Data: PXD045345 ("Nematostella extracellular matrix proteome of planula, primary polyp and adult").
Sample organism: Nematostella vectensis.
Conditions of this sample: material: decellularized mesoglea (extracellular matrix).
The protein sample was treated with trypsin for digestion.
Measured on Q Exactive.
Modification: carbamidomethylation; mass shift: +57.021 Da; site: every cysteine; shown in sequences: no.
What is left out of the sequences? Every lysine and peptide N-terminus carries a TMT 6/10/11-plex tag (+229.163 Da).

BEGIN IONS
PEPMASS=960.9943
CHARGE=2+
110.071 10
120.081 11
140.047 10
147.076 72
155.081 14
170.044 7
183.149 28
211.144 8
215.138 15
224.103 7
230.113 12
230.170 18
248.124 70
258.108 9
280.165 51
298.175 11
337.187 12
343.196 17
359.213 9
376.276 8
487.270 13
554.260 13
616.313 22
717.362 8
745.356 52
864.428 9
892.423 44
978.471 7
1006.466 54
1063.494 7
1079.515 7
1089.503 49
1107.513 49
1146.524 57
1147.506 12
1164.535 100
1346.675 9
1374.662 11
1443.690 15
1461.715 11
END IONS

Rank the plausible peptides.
{"EQEEFNTGPLSVLTQ": 0.99}

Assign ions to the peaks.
{"y1": 147.076, "y2": 248.124, "b1": 359.213, "b2": 487.270, "b3": 616.313, "b4": 745.356, "b5": 892.423, "b6": 1006.466, "b7": 1107.513, "b8": 1164.535, "b10": 1374.662, "b11": 1461.715, "y2-18": 230.113, "y3-18": 343.196, "b7-18": 1089.503, "b8-18": 1146.524, "b8-17": 1147.506, "b11-18": 1443.690, "a4": 717.362, "a5": 864.428, "a6": 978.471, "a7": 1079.515, "a10": 1346.675, "internal GP": 155.081, "internal PL-28": 183.149, "internal PL": 211.144, "internal LT": 215.138, "internal QE": 258.108, "internal PLS-18": 280.165, "internal PLS": 298.175, "Imm-F": 120.081, "tag ion": 230.170}

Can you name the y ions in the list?
y1 and y2.